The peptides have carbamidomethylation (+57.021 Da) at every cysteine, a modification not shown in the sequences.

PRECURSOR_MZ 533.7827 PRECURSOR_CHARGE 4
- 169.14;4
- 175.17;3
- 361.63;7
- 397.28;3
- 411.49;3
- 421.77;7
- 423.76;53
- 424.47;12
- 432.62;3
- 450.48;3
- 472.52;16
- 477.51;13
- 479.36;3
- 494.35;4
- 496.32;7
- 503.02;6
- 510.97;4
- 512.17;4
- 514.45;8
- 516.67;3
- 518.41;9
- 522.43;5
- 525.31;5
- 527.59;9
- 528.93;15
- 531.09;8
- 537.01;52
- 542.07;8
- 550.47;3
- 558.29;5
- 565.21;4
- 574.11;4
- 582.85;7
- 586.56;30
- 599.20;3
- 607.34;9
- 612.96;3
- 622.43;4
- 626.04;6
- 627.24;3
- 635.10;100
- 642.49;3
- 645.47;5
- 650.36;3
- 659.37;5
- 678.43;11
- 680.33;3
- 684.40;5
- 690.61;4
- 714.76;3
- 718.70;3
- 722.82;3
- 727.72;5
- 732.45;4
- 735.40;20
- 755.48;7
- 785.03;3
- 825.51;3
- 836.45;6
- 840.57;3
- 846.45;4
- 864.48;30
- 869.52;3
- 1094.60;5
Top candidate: LAHGVEAGEPVETPTVVRDR [very high, 99%]
Modifications: none
Calculated monoisotopic mass: 2131.1022 Da
Error: -0.2 ppm
Share of listed intensity explained: 57%
Bond coverage: 7 of 19
Interpreted peaks: y1 175.17, y11+++ 423.76, y8++ or b10-H2O++ 472.52, b11++ 531.09, y9++ 537.01, y10++ 586.56, b6 607.34, y11++ 635.10, b7 678.43, b8 735.40, y7-NH3 825.51, b9-H2O 846.45, b9 864.48

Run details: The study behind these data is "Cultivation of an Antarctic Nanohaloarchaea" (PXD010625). The digesting enzyme was trypsin. Source instrument: Orbitrap Fusion Lumos. Fragment masses are of low resolution, good to about 0.5 m/z.